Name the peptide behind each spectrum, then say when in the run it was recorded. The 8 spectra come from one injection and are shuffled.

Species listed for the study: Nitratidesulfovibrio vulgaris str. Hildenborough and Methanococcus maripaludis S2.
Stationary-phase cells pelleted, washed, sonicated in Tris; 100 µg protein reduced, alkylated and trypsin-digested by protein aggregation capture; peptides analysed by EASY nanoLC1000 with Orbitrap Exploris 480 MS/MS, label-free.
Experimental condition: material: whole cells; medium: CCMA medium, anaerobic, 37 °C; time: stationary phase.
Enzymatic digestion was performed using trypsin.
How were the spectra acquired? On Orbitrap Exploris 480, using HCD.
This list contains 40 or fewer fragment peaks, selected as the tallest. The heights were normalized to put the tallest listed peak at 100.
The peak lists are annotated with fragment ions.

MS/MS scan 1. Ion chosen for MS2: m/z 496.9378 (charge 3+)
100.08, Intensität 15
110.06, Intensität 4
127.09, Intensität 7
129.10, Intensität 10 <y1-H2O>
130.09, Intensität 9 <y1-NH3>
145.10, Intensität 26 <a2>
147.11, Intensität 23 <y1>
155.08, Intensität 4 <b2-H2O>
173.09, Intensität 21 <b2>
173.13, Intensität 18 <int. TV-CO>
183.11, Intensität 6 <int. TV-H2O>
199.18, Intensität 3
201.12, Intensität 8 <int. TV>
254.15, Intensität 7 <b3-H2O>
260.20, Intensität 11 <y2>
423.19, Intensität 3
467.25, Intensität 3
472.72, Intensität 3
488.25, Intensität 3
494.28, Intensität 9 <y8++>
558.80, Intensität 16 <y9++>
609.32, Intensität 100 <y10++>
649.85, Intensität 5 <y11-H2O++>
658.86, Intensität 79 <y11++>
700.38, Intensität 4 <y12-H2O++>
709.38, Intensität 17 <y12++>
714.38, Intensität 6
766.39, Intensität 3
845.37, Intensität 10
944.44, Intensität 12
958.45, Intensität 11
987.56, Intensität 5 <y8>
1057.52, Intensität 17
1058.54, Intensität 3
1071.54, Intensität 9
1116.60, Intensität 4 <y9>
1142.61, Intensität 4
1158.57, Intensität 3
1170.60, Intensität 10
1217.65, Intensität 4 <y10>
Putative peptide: ATVTEAEREEIIK [0.99]
RT (min): 16.6

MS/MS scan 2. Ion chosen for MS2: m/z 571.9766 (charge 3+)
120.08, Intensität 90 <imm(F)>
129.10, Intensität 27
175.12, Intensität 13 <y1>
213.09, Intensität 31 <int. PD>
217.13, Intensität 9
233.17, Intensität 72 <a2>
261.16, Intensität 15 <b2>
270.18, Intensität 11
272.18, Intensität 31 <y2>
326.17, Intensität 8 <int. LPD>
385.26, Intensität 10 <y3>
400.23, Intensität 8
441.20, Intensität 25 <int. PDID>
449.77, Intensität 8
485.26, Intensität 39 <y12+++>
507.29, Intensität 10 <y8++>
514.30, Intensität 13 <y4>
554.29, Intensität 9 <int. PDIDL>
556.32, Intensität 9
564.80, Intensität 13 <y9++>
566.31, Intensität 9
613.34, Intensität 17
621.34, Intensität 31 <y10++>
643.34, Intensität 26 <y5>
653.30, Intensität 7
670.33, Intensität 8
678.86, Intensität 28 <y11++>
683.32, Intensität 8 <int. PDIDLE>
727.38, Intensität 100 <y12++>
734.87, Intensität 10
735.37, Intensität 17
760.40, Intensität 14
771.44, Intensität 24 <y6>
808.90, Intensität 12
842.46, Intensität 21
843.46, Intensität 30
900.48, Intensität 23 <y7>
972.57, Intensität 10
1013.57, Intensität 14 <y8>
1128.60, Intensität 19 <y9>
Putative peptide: FLPDIDLEKEEIPR [0.99]
RT (min): 30.9

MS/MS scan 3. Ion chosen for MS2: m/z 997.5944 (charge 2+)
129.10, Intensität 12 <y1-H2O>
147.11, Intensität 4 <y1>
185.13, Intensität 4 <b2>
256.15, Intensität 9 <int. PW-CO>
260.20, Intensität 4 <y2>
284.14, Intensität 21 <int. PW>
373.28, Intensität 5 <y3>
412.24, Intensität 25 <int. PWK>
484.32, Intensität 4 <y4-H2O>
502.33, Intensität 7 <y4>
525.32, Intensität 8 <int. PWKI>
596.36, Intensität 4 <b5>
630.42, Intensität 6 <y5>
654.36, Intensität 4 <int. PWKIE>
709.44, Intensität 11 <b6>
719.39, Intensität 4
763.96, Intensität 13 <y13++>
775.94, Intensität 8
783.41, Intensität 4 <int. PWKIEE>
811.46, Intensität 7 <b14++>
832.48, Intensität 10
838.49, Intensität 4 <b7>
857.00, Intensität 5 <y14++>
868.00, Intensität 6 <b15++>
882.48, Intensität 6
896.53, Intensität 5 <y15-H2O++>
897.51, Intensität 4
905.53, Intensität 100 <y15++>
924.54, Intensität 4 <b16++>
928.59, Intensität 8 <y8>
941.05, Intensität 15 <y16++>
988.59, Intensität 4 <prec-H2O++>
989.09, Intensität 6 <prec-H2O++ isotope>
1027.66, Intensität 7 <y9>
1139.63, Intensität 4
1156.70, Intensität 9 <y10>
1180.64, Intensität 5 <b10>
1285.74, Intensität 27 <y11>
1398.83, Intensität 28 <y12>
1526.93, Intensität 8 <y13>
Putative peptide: IAPWKIEEVNALKELLK [0.99]
RT (min): 38.6

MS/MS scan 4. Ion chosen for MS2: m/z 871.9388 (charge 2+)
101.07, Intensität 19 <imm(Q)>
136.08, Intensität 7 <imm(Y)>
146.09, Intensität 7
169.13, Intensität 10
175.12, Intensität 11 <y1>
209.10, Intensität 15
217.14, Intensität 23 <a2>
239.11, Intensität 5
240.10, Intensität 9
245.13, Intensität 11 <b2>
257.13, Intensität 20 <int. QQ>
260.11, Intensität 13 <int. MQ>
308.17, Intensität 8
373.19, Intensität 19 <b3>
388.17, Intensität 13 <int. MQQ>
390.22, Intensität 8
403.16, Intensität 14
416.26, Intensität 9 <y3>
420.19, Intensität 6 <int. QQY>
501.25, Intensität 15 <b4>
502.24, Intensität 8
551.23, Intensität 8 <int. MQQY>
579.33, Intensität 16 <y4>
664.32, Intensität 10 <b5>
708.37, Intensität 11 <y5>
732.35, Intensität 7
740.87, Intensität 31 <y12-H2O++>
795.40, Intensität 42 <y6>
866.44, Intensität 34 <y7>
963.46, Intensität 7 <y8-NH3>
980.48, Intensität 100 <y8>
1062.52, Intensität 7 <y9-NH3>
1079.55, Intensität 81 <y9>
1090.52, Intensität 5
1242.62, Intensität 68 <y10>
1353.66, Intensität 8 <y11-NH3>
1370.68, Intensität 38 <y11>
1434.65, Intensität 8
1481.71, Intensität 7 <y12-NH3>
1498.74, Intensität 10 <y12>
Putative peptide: IMQQYVNASEYQIR [0.99]
RT (min): 27.0

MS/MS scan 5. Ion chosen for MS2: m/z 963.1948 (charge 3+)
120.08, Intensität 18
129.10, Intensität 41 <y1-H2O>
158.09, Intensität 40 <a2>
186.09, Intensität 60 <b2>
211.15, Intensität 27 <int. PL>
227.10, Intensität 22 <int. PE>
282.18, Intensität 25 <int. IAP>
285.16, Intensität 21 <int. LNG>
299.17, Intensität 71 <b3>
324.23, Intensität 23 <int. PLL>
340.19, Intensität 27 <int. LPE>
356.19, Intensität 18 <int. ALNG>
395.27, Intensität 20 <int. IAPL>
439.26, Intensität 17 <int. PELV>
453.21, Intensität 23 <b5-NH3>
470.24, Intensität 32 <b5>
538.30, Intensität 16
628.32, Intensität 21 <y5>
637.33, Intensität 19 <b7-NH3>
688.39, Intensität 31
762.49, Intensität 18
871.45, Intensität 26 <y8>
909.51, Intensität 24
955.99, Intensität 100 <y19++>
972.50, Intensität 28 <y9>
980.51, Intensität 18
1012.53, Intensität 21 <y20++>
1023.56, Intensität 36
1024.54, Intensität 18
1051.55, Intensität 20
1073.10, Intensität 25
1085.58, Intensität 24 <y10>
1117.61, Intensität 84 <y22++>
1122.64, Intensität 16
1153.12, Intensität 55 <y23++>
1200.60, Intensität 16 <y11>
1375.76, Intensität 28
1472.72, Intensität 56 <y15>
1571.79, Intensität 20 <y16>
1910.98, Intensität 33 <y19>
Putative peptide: NALNGIAPLLPELVGGSADLTGSVGTWHK [0.90]
RT (min): 46.6

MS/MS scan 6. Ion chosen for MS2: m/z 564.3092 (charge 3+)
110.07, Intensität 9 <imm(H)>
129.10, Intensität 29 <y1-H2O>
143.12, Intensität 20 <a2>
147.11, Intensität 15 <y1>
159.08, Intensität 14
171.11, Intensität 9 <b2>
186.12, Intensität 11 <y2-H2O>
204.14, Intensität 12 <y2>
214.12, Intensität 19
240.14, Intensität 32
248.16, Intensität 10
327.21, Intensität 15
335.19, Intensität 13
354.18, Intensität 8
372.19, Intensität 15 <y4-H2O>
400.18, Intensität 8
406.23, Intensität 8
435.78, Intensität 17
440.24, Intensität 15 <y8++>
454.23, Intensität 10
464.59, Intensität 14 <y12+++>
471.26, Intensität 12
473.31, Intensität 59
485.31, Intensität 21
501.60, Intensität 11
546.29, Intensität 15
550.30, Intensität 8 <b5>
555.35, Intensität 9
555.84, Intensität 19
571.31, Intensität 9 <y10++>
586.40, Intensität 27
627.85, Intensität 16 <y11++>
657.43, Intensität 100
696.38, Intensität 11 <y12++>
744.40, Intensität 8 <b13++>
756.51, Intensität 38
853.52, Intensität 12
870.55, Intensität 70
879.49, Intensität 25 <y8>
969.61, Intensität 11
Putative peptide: GIEHLYVPVRHGEGK [0.99]
Another precursor seems to contribute: GTVNVALPTKK (2+, m/z 564.34): 159.08 is b2, 471.26 is b5, 473.31 is y4, 586.40 is y5, 657.43 is y6, 756.51 is y7, 870.55 is y8, 969.61 is y9
RT (min): 14.3

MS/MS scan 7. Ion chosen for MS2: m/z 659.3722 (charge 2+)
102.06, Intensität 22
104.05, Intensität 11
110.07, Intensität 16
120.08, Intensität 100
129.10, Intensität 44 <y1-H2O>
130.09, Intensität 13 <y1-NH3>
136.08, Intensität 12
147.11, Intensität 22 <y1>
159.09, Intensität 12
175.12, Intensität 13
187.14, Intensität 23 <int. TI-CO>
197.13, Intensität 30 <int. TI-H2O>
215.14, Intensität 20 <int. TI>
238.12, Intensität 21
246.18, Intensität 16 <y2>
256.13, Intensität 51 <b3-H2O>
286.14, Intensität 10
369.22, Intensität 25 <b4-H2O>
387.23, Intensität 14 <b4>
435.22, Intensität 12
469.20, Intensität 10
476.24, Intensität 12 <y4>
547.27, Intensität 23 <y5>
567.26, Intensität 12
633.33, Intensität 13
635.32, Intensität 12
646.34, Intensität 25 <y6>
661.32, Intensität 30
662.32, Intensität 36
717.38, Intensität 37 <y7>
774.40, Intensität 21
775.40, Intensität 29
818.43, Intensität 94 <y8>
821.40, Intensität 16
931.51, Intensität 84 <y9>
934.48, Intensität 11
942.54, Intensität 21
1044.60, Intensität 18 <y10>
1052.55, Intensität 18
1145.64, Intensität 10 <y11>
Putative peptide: ATTILTAVADDVK [0.99]
Another precursor seems to contribute: RSYIDWIVPNTDLKVR (3+, m/z 659.04): 175.12 is y1, 635.32 is b5, 821.40 is b6, 934.48 is b7, 942.54 is y8
RT (min): 32.2

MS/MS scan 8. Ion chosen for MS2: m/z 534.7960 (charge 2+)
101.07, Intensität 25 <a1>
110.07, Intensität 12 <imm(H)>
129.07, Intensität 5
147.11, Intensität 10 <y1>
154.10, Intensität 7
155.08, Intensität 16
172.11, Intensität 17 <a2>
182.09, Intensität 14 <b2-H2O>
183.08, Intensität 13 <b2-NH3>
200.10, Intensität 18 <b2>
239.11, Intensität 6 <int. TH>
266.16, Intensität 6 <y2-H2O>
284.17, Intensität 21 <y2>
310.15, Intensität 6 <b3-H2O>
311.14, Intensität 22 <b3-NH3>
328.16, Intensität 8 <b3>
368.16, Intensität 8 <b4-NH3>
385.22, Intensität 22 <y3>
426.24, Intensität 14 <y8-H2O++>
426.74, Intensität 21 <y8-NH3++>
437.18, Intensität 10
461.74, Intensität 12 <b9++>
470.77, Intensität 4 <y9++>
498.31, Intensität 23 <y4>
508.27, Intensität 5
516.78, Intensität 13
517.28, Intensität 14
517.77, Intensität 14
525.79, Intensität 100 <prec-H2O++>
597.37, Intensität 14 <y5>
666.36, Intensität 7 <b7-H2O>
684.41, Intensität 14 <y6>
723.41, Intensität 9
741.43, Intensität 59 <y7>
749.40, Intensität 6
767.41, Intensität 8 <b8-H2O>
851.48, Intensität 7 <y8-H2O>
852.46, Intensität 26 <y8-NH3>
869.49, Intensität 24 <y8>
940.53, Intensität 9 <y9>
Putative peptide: QAQGSVLTHK [0.99]
RT (min): 7.8